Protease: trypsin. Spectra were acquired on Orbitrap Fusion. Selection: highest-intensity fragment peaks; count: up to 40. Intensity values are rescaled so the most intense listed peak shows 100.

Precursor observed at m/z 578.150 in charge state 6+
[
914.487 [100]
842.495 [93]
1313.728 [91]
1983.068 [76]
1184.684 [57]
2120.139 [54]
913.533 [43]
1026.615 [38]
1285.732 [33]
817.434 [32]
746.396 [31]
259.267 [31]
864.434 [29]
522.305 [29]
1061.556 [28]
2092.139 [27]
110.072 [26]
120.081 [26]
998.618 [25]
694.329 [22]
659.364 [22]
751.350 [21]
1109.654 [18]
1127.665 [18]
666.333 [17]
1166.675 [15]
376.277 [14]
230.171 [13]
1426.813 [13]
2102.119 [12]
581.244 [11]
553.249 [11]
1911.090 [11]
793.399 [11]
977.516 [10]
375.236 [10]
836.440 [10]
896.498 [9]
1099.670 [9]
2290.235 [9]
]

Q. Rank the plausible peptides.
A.
- [TMT6plex]-IREVDALTGEILGDRDHVAIFPASHFVTR	99%

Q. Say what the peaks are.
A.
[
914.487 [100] y8
842.495 [93] b5
1313.728 [91] b10
1983.068 [76] b16
1184.684 [57] b9
2120.139 [54] b17
913.533 [43] b6
1026.615 [38] b7
1285.732 [33] a10
817.434 [32] y7
746.396 [31] y6
259.267 [31] none
864.434 [29] none
522.305 [29] y4
1061.556 [28] y9
2092.139 [27] a17
110.072 [26] H immonium
120.081 [26] F immonium
998.618 [25] a7
694.329 [22] none
659.364 [22] y5
751.350 [21] none
1109.654 [18] b8-H2O
1127.665 [18] b8
666.333 [17] none
1166.675 [15] b9-H2O
376.277 [14] none
230.171 [13] whole tag
1426.813 [13] b11
2102.119 [12] b17-H2O
581.244 [11] none
553.249 [11] none
1911.090 [11] none
793.399 [11] none
977.516 [10] none
375.236 [10] y3
836.440 [10] none
896.498 [9] b6-NH3
1099.670 [9] a8
2290.235 [9] b19
]

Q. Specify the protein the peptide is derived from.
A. UvrABC system protein B (uvrB, P37954), residues 224 to 252.

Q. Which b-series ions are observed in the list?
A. b5, b6, b7, b8, b9, b10, b11, b16, b17 and b19.